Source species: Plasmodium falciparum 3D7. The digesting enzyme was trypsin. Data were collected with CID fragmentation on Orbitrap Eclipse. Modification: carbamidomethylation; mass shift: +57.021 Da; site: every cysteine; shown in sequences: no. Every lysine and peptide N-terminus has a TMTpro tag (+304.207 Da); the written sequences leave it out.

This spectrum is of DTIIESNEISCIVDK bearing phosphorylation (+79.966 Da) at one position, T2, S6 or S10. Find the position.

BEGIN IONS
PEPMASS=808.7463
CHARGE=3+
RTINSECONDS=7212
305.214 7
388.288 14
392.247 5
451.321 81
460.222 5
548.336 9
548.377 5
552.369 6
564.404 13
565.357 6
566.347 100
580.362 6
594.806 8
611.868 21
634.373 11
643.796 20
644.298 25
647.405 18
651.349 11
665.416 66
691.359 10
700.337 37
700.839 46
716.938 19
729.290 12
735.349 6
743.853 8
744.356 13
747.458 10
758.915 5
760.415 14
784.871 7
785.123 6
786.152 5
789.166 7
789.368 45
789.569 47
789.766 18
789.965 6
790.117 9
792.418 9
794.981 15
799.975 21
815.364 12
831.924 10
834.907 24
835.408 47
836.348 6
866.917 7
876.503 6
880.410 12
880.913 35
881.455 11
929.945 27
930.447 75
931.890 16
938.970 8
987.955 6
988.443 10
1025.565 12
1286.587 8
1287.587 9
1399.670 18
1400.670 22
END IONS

Modified at S6: DTIIES[Phospho]NEISCIVDK. b3 at 634.373, b4 at 747.458 and b5 at 876.503 will fit S6 but will not fit T2. Ion evidence (y6 at 1025.565, b8 at 1286.587 and b9 at 1399.670) fits S6, not S10.

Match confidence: 99%
Fragment annotation: 305.214 = intact tag; 392.247 = a1; 451.321 = y1; 460.222 = int. SCIV; 548.336 = y2-H2O; 566.347 = y2; 634.373 = b3; 647.405 = y3-H2O; 665.416 = y3; 747.458 = b4; 876.503 = b5; 1025.565 = y6; 1286.587 = b8; 1287.587 = b8 13C; 1399.670 = b9; 1400.670 = b9 13C